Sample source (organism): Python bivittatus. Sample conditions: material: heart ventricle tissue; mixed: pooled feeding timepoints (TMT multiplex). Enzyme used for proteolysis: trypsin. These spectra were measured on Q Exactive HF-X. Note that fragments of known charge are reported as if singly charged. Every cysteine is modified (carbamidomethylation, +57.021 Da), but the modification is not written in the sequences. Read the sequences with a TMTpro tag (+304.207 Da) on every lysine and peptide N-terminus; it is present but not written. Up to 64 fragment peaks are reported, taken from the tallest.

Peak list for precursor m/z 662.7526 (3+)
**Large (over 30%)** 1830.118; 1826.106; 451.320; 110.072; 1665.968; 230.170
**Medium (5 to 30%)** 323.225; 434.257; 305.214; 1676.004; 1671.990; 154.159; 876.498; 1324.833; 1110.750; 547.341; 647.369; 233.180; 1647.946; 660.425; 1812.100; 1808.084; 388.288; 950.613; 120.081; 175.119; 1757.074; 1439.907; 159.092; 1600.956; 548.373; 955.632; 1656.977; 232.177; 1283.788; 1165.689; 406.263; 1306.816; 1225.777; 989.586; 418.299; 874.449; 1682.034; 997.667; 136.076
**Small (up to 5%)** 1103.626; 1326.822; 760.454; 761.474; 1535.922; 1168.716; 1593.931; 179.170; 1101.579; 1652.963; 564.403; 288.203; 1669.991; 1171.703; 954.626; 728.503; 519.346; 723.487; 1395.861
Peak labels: y1 at 451.320, b1 at 434.257, whole tag at 305.214, b5 at 876.498, y4 at 1110.750, b2 at 547.341, b3 at 660.425, y7 at 1439.907, a1 at 406.263, y5 at 1225.777, b6 at 989.586, y3 at 997.667, b7 at 1103.626, y6 at 1326.822, b4 at 761.474, b8 at 1535.922, a2 at 519.346
Suggested sequence: EILTDLNKK (0.99)
Modified residues: only the fixed ones
Elemental formula: C71[13C]21H159N15[15N]6O25
Calculated mass: 1985.2343 Da
Error: +0.9 ppm
Matched intensity: 25%
Backbone bonds with an ion: 8 of 8
Protein match: Inactive serine/threonine-protein kinase VRK3 isoform X1 (VRK3, A0A9F2R6F6)
Protein positions: 121-129
Observed mass: 1985.236 Da
Order not shown by the fragments: none